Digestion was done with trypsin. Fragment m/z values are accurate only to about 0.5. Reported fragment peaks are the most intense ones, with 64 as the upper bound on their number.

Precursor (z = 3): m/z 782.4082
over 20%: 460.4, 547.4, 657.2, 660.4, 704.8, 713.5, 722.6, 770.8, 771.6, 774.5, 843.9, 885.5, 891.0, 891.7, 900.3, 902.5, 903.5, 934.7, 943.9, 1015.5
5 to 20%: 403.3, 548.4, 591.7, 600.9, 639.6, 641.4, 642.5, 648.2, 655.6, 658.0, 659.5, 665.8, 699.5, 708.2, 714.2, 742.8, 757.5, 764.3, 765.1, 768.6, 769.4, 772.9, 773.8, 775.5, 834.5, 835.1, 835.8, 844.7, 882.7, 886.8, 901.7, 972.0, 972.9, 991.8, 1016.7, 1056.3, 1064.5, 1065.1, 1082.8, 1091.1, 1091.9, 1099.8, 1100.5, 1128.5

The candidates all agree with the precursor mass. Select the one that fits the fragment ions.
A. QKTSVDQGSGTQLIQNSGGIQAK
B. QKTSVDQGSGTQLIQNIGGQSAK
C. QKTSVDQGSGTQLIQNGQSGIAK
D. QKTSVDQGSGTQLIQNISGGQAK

D, namely QKTSVDQGSGTQLIQNISGGQAK. The counts of b and y ions that match are 16 for A, 16 for B, 14 for C and 20 for D.

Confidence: 0.99
Identified fragments: y(4) 403.3; y(5) 460.4; y(6) 547.4; y(6) iso1 548.4; b(6)-H2O 641.4; b(6) 659.5; y(7) 660.4; b(13)++ 665.8; y(14)++ 708.2; b(14)++ 722.6; y(8)-NH3 757.5; y(8) 774.5; y(8) iso1 775.5; y(17)++ or b(16)++ 843.9; y(9)-NH3 885.5; b(17)++ 900.3; y(18)++ 901.7; y(9) 902.5; y(9) iso1 903.5; b(18)-H2O++ 934.7; b(18)++ 943.9; b(19)++ 972.0; y(10) 1015.5; y(10) iso1 1016.7; y(11) 1128.5